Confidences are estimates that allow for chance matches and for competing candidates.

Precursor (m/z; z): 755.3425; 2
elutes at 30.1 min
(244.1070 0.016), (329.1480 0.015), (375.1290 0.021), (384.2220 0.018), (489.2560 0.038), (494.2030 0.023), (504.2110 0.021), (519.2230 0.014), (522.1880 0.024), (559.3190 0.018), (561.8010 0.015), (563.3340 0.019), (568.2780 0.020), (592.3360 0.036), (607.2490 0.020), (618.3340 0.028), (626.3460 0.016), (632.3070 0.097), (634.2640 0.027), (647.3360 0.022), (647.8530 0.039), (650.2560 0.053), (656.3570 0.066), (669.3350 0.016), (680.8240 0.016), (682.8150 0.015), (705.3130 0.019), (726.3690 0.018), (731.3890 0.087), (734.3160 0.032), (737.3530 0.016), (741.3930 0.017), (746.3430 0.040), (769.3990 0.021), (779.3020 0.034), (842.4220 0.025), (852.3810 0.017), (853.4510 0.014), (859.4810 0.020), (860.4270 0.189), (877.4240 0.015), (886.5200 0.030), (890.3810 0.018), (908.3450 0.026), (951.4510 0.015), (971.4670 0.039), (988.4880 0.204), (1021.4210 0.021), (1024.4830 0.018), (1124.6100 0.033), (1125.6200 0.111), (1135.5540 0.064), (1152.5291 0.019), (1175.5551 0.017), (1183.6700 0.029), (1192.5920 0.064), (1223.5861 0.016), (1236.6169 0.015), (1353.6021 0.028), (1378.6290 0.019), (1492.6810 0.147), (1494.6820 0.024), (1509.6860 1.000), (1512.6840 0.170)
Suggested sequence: MDAGFQEEIDNIK (99%)
PTMs: none; Elemental formula: C64H100N16O24S; Source protein: ATP-dependent RNA helicase (PDIGIT_LOCUS3886, A0A9W4U7Q8); Species: Periconia digitata; Precursor neutral mass: 1508.670 Da; Specificity: one end was not made by the enzyme; Order taken from the database: D10-K13
Labelled peaks:
b4+ 375.1290
y4+ 489.2560
a5+ 494.2030
b5+ 522.1880
y9++ 568.2780
y11++ 632.3070
b6+ 650.2560
y12-H2O++ 680.8240
y6+ 731.3890
parent-H2O++ 746.3430
b7+ 779.3020
y7-H2O+ 842.4220
y7+ 860.4270
b8+ 908.3450
y8-NH3+ 971.4670
y8+ 988.4880
b9+ 1021.4210
y9+ 1135.5540
y10-NH3+ 1175.5551
y10+ 1192.5920
y12+ 1378.6290
parent+ 1509.6860

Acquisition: The origin of the sample is Periconia digitata. Conditions of this sample: strain: Y3 (CNCM I-4278); material: mycelium. Digestion: trypsin. The peptides were measured on timsTOF Pro.